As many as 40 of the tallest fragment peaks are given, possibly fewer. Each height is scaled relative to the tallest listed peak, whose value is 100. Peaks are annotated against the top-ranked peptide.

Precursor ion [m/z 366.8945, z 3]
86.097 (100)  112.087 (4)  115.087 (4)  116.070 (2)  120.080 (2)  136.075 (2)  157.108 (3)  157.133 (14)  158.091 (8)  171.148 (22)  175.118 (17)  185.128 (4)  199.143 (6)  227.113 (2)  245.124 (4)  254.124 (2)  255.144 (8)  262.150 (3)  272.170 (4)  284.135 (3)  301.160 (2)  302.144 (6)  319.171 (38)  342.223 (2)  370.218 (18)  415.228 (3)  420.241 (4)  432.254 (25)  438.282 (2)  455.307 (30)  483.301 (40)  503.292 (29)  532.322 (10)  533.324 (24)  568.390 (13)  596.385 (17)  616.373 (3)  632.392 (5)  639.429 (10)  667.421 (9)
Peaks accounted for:
* 175.118 = y1
* 262.150 = y2
* 319.171 = y3
* 432.254 = y4
* 503.292 = y5
* 616.373 = y6
* 370.218 = b4
* 483.301 = b5
* 596.385 = b6
* 667.421 = b7
* 157.108 = y1-H2O
* 158.091 = y1-NH3
* 245.124 = y2-NH3
* 301.160 = y3-H2O
* 302.144 = y3-NH3
* 415.228 = y4-NH3
* 342.223 = a4
* 455.307 = a5
* 568.390 = a6
* 639.429 = a7
* 157.133 = internal-LA-CO
* 185.128 = internal-LA
* 86.097 = Imm-L/I
* 112.087 = Imm-R-NH3
Peptide: RGVGLLAIGSR
Confidence in the match: almost certain
Error: -4.8 ppm; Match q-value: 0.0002; Source protein: Putative Universal stress protein UspA (NITMOv2_3819, A0A0K2GH77); Residues: 107-117; Observed mass: 1097.662 Da; Order taken from the database: R1-G4

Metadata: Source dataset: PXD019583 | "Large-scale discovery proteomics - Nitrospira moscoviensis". The biological source of the sample is Nitrospira moscoviensis. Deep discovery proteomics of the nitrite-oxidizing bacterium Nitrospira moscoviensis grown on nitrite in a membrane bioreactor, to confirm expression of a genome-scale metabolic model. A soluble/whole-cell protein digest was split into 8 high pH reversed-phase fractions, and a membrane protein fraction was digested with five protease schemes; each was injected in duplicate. Conditions of this sample: run type: fraction series; strain: M-1; genome: NZ_CP011801.1; material: cells; medium: NOB mineral salts medium with nitrite; setting: membrane bioreactor, steady state; extract: soluble protein fraction, high pH reversed-phase fractionated; fraction: high pH fraction 7. Protease used: trypsin. The experiment used Q Exactive as its mass spectrometer.